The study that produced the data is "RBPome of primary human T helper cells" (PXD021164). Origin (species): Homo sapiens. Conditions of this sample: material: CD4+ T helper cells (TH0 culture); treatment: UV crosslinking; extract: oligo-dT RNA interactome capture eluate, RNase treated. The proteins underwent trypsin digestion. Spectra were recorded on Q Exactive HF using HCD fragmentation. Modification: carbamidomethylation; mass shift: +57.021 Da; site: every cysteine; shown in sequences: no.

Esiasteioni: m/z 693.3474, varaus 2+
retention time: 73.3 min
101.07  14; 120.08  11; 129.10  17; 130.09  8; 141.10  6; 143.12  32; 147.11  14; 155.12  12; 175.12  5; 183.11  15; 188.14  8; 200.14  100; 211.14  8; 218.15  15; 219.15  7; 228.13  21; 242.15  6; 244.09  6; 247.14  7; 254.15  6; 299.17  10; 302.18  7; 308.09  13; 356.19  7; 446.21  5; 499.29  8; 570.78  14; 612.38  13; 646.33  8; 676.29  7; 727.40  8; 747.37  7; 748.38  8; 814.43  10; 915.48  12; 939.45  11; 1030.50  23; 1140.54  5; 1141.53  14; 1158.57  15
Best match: NIQDTSDLD(-h2o)AIAK (confidence 85%)
Elemental formula: C58H96N16O23
Mass error: -2.3 ppm
Backbone bonds with an ion: 9 of 12
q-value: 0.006
Observed mass: 1384.680 Da
Order not shown by the fragments: N1-I2, D9-I11
Marked peaks:
m/z 200.14: a(2)
m/z 1030.50: y(10)
m/z 228.13: b(2)
m/z 129.10: y(1)-H2O
m/z 1158.57: y(11)
m/z 218.15: y(2)
m/z 147.11: y(1)
m/z 101.07: imm(Q)
m/z 1141.53: y(11)-NH3
m/z 570.78: y(11)-H2O 2+
m/z 612.38: y(6)
m/z 915.48: y(9)
m/z 814.43: y(8)
m/z 130.09: y(1)-NH3
m/z 499.29: y(5)
m/z 727.40: y(7)
m/z 356.19: b(3)
m/z 242.15: int IQ
m/z 244.09: int QD